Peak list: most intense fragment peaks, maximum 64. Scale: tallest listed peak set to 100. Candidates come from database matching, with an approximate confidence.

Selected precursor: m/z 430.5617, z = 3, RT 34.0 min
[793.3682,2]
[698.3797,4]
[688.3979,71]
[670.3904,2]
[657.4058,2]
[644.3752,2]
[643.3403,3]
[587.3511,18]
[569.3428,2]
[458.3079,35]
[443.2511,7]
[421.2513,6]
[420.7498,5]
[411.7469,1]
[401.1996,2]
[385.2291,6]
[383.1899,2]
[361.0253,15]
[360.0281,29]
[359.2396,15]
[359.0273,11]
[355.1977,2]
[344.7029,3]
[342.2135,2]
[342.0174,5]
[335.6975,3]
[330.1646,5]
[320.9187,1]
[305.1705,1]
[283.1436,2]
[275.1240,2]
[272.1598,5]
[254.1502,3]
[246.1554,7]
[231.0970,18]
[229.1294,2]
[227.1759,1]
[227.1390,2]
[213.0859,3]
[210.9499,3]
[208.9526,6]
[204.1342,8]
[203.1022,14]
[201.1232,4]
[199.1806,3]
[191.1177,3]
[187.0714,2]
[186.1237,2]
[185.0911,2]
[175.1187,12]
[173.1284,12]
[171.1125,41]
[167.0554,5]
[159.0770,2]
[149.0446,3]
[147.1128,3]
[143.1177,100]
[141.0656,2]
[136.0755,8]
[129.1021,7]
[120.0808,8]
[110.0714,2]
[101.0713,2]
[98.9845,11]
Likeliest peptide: TVTCPMSGKPLR (prob. 90%)
Modifications: none
Elemental formula: C54H96N16O16S2
Calculated monoisotopic mass: 1288.6632 Da
Mass error: +0.1 ppm
Share of listed intensity explained: 6%
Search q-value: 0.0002
Neutral mass: 1288.663 Da
Fragment annotation: 173.1284 (a(2)) | 175.1187 (y(1)) | 443.2511 (y(8)++) | 201.1232 (b(2)) | 657.4058 (y(6))

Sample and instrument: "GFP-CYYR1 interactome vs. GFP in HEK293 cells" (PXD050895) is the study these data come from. In terms of species, the sample is from Homo sapiens. Recorded for this sample: strain: HEK293; material: cell lysate; extract: GFP-Trap affinity pull-down. Protease used: trypsin. These are HCD spectra acquired on Q Exactive HF-X.